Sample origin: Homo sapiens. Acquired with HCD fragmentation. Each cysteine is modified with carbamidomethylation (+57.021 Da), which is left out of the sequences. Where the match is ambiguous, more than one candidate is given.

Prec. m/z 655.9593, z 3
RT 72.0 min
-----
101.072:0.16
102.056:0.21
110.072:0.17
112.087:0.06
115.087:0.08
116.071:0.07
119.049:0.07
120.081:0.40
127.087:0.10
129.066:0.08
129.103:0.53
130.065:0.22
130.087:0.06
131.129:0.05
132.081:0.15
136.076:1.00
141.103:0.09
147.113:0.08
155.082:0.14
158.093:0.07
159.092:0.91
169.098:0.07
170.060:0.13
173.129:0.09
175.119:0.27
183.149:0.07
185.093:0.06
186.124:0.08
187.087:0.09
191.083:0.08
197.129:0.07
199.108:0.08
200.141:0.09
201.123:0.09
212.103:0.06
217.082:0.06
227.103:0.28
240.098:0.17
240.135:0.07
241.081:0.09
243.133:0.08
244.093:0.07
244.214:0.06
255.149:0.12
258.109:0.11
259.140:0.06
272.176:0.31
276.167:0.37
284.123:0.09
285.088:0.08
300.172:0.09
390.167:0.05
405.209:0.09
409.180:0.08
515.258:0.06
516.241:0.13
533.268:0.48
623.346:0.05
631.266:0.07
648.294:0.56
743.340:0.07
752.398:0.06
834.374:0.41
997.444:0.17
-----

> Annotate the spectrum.
101.072 → imm Q
102.056 → imm E
112.087 → imm R-NH3
127.087 → int(GP-CO)
136.076 → imm Y
155.082 → int(GP)
158.093 → y1-NH3+
159.092 → imm W
175.119 → y1+
199.108 → int(PE-CO)
227.103 → int(PE)
240.098 → int(EQ-H2O)
243.133 → int(IE)
244.093 → int(DQ)
258.109 → int(EQ)
259.140 → y2-NH3+
272.176 → a2+
276.167 → y2+
284.123 → int(EGP)
300.172 → b2+
390.167 → int(PEY)
405.209 → y3+
409.180 → y6-NH3++
515.258 → y4-H2O+
516.241 → y4-NH3+
533.268 → y4+
631.266 → y5-NH3+
648.294 → y5+
743.340 → b6+
834.374 → y6+
997.444 → y7+

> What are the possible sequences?
WIEQEGPEYWDQETR - 99%

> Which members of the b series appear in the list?
b2 and b6.